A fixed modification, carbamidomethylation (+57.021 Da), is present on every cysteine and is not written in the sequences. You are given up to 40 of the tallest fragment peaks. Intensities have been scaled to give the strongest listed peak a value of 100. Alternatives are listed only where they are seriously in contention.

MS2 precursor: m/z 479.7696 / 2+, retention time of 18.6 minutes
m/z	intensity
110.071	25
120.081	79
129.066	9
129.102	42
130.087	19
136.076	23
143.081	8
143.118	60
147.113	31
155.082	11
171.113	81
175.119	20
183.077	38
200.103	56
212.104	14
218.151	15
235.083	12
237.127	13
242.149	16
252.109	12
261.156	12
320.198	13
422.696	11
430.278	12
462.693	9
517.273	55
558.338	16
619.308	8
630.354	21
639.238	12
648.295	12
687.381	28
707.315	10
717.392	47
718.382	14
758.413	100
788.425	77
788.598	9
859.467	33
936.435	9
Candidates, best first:
  VAASIGNAQK: 0.99
Modified residues: none; Chemical formula: C40H71N13O14; Monoisotopic mass: 957.5243 Da; Error: +0.3 ppm; Matched intensity: 45%; Bond coverage: 6 of 9; Organism: Homo sapiens
Marked peaks: 129.102 -> y(1)-H2O+, 130.087 -> y(1)-NH3+, 143.081 -> AA internal, 143.118 -> a(2)+, 147.113 -> y(1)+, 171.113 -> b(2)+, 242.149 -> b(3)+, 517.273 -> y(5)+, 630.354 -> y(6)+, 717.392 -> y(7)+, 788.425 -> y(8)+, 859.467 -> y(9)+
Another precursor seems to contribute: AQAEQAALR/2 at m/z 479.26, with 175.119 -> y(1)+, 200.103 -> b(2)+, 430.278 -> y(4)+, 558.338 -> y(5)+, 687.381 -> y(6)+, 758.413 -> y(7)+

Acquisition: The sample comes from Homo sapiens. Conditions of this sample: material: skin. Digestion was done with trypsin. MS2 spectra: HCD, acquired on Orbitrap Exploris 480.